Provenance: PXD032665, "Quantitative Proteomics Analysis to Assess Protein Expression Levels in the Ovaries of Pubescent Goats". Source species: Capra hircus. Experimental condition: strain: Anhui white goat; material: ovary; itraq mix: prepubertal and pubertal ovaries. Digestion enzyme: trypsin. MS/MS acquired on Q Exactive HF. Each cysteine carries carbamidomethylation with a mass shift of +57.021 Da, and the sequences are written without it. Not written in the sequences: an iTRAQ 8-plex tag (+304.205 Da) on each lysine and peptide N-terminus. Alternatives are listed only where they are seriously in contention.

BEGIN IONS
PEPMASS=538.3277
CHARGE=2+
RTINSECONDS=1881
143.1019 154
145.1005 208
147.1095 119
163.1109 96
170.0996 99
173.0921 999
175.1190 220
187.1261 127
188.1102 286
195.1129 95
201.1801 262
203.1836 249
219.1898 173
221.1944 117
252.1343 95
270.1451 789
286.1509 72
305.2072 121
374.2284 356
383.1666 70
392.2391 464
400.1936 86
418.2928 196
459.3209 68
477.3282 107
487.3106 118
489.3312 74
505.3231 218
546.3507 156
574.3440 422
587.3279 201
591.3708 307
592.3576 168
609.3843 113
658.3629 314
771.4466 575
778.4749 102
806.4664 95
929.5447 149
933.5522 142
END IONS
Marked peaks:
- 175.12: y1
- 587.33: y5
- 658.36: y6
- 418.29: b1
- 489.33: b2
- 546.35: b3
- 286.15: y2-NH3
- 400.19: y3-NH3
Proposed peptides:
1. LAGLNQR, probability 0.90
Molecular formula: C39[13C]7H82N15[15N]O13 | Theoretical neutral mass: 1074.6452 Da | Error: -4.1 ppm | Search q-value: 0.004 | Observed mass: 1074.641 Da | Order not shown by the fragments: L4-Q6